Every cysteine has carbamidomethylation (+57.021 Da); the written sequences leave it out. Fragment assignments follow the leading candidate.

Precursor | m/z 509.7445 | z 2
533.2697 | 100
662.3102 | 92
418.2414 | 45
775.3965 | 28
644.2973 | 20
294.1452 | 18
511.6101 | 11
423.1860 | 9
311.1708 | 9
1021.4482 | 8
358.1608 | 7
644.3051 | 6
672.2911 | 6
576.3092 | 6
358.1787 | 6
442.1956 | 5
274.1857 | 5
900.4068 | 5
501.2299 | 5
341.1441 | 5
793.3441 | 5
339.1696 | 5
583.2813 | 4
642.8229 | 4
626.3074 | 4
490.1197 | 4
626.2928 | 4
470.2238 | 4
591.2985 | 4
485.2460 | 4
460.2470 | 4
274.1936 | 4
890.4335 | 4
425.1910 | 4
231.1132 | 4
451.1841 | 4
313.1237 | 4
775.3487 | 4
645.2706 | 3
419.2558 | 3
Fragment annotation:
274.1857 y2
418.2414 y4
533.2697 y5
662.3102 y6
775.3965 y7
644.2973 y6-H2O
339.1696 b3-H2O
501.2299 prec-NH3++
358.1608 int LED
Putative IDs:
  ENLEDGSVR [0.99]
Calculated monoisotopic mass: 1017.4727 Da | Mass error: +1.7 ppm | Protein's organism: Brucella abortus | Stretches of unproven order: E1-N2, G6-S7, V8-R9

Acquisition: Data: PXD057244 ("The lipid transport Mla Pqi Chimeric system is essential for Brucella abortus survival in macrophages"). This sample is of Brucella abortus origin. Sample details: material: cell lysate; extract: Strep-tag affinity pull-down of MpcA (MagStrep XT beads). The proteins had been digested by trypsin. Run on timsTOF Pro.